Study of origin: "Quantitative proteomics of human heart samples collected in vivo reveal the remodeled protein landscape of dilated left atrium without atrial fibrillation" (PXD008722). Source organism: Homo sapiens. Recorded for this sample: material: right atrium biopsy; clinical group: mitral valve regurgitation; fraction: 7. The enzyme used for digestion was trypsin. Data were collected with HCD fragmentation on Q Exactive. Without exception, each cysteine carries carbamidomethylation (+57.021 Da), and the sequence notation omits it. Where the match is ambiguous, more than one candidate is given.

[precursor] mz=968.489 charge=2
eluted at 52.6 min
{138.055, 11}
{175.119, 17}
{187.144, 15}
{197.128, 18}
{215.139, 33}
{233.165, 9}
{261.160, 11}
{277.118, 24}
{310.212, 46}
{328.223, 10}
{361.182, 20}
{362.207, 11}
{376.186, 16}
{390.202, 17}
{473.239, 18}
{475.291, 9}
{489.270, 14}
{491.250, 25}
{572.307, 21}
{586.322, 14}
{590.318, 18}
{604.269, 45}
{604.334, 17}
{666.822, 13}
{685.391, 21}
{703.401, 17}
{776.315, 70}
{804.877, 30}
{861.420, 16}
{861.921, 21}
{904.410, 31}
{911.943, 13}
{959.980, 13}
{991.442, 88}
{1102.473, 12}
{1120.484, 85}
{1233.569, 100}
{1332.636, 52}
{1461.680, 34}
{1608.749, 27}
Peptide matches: {"ITIFEVLESKGDNEGER": "secure, 99%"}
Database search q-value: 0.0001
Source protein: Bone morphogenetic protein 10 (BMP10, O95393)
Neutral mass: 1934.963 Da
Ions assigned:
ion	m/z
y1	175.12
a2	187.14
b2-H2O	197.13
b2	215.14
int. IF-CO	233.17
int. IF	261.16
int. FE	277.12
b3-H2O	310.21
b3	328.22
y3	361.18
int. TIF	362.21
int. FEV	376.19
int. IFE	390.20
b4	475.29
int. IFEV	489.27
int. TIFE	491.25
b5-H2O	586.32
y5	604.27
b5	604.33
y12^2	666.82
b6-H2O	685.39
b6	703.40
y7	776.32
y14^2	804.88
y15^2	861.42
y15^2 M+1	861.92
y8	904.41
y16^2	911.94
prec-NH3^2	959.98
y9	991.44
y10-H2O	1102.47
y10	1120.48
y11	1233.57
y12	1332.64
y13	1461.68
y14	1608.75